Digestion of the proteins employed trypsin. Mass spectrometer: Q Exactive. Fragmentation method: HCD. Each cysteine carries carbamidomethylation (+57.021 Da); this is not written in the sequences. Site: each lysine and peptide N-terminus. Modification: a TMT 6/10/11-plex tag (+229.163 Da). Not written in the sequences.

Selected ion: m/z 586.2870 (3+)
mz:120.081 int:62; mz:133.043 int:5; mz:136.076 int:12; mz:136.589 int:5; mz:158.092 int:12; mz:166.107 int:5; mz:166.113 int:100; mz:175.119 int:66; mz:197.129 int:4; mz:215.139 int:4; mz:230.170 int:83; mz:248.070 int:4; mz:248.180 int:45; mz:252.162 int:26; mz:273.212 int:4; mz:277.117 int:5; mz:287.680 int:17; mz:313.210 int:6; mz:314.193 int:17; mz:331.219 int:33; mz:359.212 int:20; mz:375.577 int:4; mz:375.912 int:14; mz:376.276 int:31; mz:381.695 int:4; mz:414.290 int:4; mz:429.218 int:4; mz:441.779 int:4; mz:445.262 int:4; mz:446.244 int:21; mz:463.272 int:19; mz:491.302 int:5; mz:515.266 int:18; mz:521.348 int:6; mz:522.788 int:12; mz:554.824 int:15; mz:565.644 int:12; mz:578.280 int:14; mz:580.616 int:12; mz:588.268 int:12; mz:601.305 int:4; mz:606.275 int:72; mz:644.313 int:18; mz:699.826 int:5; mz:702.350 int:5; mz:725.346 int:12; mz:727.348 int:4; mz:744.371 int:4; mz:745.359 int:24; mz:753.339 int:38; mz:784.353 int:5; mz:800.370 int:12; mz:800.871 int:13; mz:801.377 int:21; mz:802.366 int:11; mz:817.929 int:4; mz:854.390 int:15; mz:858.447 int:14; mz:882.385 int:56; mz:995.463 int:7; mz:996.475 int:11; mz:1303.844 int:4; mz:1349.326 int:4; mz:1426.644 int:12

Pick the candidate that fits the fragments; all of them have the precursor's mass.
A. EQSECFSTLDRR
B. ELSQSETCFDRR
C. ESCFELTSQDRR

Candidate C.

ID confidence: 99%
Ions assigned: 120.081 (immonium F), 133.043 (immonium C(cam)), 158.092 (y1-NH3), 166.113 (y2^2+), 175.119 (y1), 197.129 (internal LT-H2O), 215.139 (internal LT), 230.170 (tag ion), 248.070 (internal SC), 277.117 (internal FE), 313.210 (y2-H2O), 314.193 (y2-NH3), 331.219 (y2), 359.212 (b1), 381.695 (y6^2+), 429.218 (y3-NH3), 446.244 (b2), 578.280 (a3), 580.616 (prec-NH3^3+), 588.268 (b3-H2O), 606.275 (b3), 644.313 (y5-NH3), 699.826 (y11^2+), 725.346 (a4), 744.371 (y6-H2O), 745.359 (y6-NH3), 753.339 (b4), 854.390 (a5), 858.447 (y7-NH3), 882.385 (b5), 995.463 (b6), 1426.644 (b10)